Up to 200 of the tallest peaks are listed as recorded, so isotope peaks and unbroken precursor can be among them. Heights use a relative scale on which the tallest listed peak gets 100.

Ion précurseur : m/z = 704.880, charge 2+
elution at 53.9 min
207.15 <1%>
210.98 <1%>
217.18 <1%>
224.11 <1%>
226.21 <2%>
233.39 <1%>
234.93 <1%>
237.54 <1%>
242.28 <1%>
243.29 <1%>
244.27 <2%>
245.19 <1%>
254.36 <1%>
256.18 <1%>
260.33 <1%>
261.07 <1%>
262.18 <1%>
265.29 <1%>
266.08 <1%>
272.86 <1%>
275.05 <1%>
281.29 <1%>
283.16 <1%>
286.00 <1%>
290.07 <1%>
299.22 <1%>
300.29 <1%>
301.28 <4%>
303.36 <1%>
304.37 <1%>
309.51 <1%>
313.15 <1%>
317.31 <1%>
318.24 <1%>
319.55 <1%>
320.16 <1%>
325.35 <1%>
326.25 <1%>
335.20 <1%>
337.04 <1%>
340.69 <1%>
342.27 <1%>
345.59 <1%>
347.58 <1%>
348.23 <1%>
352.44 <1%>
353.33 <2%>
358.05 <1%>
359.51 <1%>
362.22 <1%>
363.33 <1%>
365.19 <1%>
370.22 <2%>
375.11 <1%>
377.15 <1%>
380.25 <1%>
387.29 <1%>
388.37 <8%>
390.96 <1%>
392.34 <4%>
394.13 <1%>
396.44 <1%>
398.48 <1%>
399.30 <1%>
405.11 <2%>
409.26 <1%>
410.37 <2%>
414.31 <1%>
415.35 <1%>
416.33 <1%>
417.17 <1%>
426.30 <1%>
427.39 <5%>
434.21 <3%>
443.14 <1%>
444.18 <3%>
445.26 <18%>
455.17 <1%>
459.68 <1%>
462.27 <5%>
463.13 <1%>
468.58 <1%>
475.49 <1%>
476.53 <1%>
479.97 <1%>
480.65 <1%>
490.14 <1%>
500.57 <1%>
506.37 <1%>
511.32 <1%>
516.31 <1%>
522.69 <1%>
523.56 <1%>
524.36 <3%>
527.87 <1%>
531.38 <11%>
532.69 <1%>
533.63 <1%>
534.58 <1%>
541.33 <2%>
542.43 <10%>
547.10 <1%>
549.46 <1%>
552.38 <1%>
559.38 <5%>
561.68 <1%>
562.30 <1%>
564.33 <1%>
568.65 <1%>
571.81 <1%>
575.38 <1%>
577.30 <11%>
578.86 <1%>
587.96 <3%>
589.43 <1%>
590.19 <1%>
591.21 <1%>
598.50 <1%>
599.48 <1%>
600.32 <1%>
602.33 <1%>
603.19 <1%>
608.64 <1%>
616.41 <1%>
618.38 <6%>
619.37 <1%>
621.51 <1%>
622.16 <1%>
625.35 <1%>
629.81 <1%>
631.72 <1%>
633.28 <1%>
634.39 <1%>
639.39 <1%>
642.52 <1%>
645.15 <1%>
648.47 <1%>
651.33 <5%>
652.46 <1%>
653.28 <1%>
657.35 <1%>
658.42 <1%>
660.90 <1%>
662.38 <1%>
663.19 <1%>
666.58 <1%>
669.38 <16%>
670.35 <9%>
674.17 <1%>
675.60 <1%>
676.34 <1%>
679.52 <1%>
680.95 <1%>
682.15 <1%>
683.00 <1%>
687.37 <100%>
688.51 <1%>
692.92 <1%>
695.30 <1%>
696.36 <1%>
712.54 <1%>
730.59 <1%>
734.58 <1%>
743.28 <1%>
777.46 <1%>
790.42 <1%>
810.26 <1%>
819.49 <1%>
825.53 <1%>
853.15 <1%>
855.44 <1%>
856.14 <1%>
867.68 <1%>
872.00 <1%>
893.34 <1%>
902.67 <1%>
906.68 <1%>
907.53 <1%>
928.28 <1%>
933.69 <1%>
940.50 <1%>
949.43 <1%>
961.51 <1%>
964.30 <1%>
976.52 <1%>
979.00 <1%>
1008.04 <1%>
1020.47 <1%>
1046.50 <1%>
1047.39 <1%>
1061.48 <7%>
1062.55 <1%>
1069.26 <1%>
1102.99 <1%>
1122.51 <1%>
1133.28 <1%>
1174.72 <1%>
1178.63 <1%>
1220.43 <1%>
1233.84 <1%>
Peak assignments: 427.39 (b4-18), 445.26 (b4), 531.38 (y9^2+), 587.96 (y10^2+), 651.33 (a6), 1061.48 (y9), 1062.55 (y9 M+1)
Best candidate: SFLPAYMPIIEK
Reliability: good
Modifications: none
Elemental formula: C68H105N13O17S
Calculated monoisotopic mass: 1407.7472 Da
Precursor neutral mass: 1407.745 Da

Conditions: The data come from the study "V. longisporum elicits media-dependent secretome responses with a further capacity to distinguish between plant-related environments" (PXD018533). The sample was obtained from Verticillium longisporum. Sample details: strain: Vl43; material: culture supernatant (exoproteome); medium: simulated xylem medium; time: 4 days in test medium after 4 days pre-culture. Cleaved with trypsin. The peptide ions were fragmented by CID; the mass spectrometer was LTQ Orbitrap Velos. MS2 resolution: low (0.5 m/z tolerance).